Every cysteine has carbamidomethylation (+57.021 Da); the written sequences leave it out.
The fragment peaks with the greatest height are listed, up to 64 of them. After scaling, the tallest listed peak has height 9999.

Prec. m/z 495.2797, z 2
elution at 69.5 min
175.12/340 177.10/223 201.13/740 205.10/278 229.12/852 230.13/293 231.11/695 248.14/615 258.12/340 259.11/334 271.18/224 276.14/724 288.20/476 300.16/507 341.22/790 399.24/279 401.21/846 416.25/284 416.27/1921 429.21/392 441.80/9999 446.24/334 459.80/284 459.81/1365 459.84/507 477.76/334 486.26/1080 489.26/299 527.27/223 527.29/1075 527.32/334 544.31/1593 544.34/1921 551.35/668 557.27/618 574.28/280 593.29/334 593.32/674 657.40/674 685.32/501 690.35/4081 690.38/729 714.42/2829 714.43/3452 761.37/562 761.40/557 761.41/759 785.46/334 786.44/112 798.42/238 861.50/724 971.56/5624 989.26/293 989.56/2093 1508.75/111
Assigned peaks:
175.12,y1 +R
288.20,y2 +L
416.27,y3 +Q
657.40,y5 +LQ
714.43,y6 +G
861.50,y7 +F
276.14,b2 +QF
446.24,b4 +GL
527.29,y4-17
258.12,b2-18
429.21,b4-17
557.27,b5-17
685.32,b6-17
798.42,b7-17
248.14,a2
Ranking:
#1 QFGLQQLR - high
Formula: C44H72N14O12
Calculated monoisotopic mass: 988.5454 Da
Precursor mass error: -0.6 ppm
Explained intensity: 22%
Bond coverage: 7 of 7
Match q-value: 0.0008
Observed mass: 988.545 Da

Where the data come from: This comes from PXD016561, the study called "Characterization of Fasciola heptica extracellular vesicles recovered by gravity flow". The biological source of the sample is Fasciola hepatica. Sample details: material: extracellular vesicles from excretory-secretory products; time: adult stage, 5 h culture; extract: gravity flow dialysis isolation. Peptides were generated by digestion with trypsin.